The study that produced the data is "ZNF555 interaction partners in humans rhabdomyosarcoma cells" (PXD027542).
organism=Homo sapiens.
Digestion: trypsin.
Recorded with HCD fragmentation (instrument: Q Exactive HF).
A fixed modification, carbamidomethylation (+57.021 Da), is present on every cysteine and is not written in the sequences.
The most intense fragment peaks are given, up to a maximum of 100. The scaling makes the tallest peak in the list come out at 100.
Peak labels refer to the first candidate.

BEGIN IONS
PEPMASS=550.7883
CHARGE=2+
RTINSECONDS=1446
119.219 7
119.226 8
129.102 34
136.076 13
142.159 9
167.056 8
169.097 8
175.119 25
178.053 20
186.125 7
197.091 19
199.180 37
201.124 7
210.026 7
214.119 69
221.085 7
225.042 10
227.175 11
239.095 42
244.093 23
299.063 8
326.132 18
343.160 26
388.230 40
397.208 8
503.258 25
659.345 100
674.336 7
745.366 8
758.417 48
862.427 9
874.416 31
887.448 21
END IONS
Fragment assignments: y1 = 175.119, y3 = 388.230, y4 = 503.258, y6 = 659.345, y7 = 758.417, y8 = 887.448, b2 = 214.119, b3 = 343.160, b2-NH3 = 197.091, b3-NH3 = 326.132, a2 = 186.125, internal NE = 244.093
Interpretation: VNEVGVDVNR
How sure: 99%
Alternative assignments: nothing close
Elemental formula: C45H77N15O17
Monoisotopic mass: 1099.5622 Da
Share of listed intensity explained: 59%
Bond coverage: 6 of 9
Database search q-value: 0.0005
Protein: Transcription elongation factor SPT6 (SUPT6H, Q7KZ85)
Position in protein: 966-975
Organism: Homo sapiens